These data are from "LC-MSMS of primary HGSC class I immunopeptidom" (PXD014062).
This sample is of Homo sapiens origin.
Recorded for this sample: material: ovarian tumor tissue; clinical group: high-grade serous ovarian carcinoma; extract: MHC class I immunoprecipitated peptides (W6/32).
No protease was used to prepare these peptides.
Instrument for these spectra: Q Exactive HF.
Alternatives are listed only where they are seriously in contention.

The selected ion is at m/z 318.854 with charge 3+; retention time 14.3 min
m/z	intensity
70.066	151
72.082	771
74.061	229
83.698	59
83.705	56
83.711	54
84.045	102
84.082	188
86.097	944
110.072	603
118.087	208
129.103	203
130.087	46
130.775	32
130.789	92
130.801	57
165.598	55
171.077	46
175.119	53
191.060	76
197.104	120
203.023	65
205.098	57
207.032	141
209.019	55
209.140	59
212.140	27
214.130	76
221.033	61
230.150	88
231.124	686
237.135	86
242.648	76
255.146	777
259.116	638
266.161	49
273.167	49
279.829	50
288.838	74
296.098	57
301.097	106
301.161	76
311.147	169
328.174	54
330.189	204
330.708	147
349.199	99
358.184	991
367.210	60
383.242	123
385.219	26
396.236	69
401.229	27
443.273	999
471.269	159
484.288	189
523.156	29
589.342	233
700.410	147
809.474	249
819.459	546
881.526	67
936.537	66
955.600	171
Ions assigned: 118.087 y1+, 255.146 y2+, 383.242 y3+, 484.288 y4+, 242.648 y4++, 214.130 b2+, 301.161 b3+, 358.184 b4+, 471.269 b5+, 700.410 b7+, 237.135 y2-H2O+, 197.104 b2-NH3+, 819.459 b8-H2O+, 273.167 a3+, 330.189 a4+, 443.273 a5+, 212.140 internal-TK-H2O, 230.150 internal-TK, 266.161 internal-KH, 349.199 internal-TKH-H2O, 367.210 internal-TKH, 72.082 immonium V, 74.061 immonium T, 84.082 immonium K-NH3, 86.097 immonium L/I, 110.072 immonium H
Call: GRSGLTKHV (prob. 99%)
Modified residues: none | Matched intensity: 64% | Backbone bonds with an ion: 7 of 8 | From protein: Zinc finger protein 121 (ZNF121, P58317) | Protein positions: 211-219 | Taxon: Homo sapiens | Precursor neutral mass: 953.540 Da